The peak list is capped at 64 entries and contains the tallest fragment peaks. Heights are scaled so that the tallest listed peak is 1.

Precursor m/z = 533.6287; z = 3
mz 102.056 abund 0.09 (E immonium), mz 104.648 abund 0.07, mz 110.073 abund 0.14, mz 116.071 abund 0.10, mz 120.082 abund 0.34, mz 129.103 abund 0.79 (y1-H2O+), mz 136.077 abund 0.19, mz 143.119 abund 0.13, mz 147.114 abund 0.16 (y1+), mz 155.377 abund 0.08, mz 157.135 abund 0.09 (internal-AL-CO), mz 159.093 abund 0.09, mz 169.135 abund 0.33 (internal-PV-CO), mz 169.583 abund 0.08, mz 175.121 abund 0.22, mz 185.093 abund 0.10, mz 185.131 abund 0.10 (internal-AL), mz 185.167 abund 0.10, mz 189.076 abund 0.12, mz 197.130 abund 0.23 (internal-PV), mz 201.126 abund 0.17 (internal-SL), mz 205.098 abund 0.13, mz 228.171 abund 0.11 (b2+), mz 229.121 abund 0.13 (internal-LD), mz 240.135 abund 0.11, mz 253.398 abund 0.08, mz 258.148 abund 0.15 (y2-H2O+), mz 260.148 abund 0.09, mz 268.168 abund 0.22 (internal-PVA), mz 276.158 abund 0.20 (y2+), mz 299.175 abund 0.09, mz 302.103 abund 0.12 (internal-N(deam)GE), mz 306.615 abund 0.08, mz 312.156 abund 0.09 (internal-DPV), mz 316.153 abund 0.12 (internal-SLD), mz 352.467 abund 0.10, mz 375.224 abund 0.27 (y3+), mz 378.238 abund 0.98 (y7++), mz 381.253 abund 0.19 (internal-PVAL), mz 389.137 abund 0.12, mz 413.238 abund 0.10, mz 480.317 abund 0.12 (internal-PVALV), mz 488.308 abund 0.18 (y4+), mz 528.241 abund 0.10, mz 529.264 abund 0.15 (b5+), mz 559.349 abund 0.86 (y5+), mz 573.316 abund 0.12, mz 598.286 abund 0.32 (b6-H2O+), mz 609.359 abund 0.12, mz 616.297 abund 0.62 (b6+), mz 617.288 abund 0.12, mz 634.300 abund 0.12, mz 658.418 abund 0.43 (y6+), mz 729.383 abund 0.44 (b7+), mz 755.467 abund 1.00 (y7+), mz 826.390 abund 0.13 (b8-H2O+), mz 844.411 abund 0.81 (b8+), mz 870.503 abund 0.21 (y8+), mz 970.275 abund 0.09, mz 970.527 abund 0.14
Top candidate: KVN(deam)GESLDPVALVEK (95%)
Elemental formula: C70H119N17O25; Theoretical neutral mass: 1597.8563 Da; Cleavages seen: 11 of 14; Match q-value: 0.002; Protein match: Argininosuccinate synthase (argG, A0A1M6J1U4); Position in protein: 228-242

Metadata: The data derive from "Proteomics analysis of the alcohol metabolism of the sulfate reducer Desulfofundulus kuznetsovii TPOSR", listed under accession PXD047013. Sample origin: Desulfofundulus sp. TPOSR. enzyme=trypsin. Spectra were recorded on Orbitrap Exploris 480 using HCD fragmentation.